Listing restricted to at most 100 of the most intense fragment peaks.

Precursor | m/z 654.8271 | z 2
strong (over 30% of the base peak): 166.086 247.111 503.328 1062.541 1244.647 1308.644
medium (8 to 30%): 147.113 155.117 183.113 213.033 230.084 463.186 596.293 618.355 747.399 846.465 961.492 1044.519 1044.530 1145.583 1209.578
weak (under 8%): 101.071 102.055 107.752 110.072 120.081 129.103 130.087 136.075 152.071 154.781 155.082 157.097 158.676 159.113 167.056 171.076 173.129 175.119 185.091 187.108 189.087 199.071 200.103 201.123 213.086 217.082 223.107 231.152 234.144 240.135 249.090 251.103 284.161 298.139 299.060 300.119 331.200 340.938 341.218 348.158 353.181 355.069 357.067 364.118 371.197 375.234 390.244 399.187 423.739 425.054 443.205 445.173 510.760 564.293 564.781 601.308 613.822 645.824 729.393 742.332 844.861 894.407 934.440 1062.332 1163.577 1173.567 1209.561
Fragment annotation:
* 102.055 = Imm-E
* 129.103 = y1-18
* 130.087 = y1-17
* 147.113 = y1
* 183.113 = b2-64
* 189.087 = int(TD-28)
* 199.071 = int(TD-18)
* 217.082 = int(TD)
* 234.144 = y2
* 247.111 = b2
* 249.090 = int(M(+15.99)T)
* 284.161 = b3-64
* 348.158 = b3
* 364.118 = int(M(+15.99)TD)
* 390.244 = y3
* 399.187 = b4-64
* 423.739 = y7^2+
* 445.173 = b4-18
* 463.186 = b4
* 503.328 = y4
* 618.355 = y5
* 645.824 = prec-18^2+
* 729.393 = y6-18
* 747.399 = y6
* 846.465 = y7
* 961.492 = y8
* 1044.530 = y9-18
* 1062.541 = y9
* 1145.583 = y10-64
* 1209.578 = y10
* 1308.644 = prec
Proposed sequence: VM(+15.99)TDVEDLRSK (prob. 99%)
Theoretical neutral mass: 1307.6391 Da
Precursor mass error: +0.4 ppm
Bonds covered: 10 of 10
Protein match: Apolipoprotein A-Ia (apoa1a, O42363)
Position in protein: 106-116
Observed mass: 1307.640 Da

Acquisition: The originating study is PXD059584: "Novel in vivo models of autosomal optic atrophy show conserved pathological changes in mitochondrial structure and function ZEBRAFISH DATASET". Organism: Danio rerio. Sample details: material: larval heads. Peptides were generated by digestion with trypsin. Source instrument: Q Exactive. Fragment peaks have been charge-reduced to 1+ wherever their charge could be determined.